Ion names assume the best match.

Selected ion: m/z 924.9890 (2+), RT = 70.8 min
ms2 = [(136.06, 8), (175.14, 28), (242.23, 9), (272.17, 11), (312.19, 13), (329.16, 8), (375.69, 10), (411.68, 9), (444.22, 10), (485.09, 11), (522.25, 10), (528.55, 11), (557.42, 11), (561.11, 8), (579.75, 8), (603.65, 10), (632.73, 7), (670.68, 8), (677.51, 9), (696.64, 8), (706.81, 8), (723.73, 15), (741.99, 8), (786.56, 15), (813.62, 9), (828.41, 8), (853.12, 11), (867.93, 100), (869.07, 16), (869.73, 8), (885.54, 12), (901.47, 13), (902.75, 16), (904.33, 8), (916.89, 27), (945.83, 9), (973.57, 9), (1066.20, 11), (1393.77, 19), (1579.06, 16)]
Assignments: 175.14 = y(1) +R, 813.62 = y(8), 867.93 = y(16)++, 272.17 = b(2) +DR, 329.16 = b(3) +G, 312.19 = b(3)-NH3
Suggested sequence: DRGQPFSFTIGAGQVIR (probable, 90%)
Intensity explained: 31%
Backbone bonds with an ion: 5 of 16
Source protein: Peptidyl-prolyl cis-trans isomerase (Mchl_5109, B7KU82)
Observed mass: 1847.963 Da

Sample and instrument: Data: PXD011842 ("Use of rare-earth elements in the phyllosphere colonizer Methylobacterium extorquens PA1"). The sample analysed here came from Methylorubrum extorquens PA1. The sample: strain: PA1; material: bacterial cells. Enzyme used for proteolysis: trypsin. Spectra from Orbitrap Fusion, fragmentation method HCD. Fragments were measured at unit resolution, so match them within 0.5 m/z.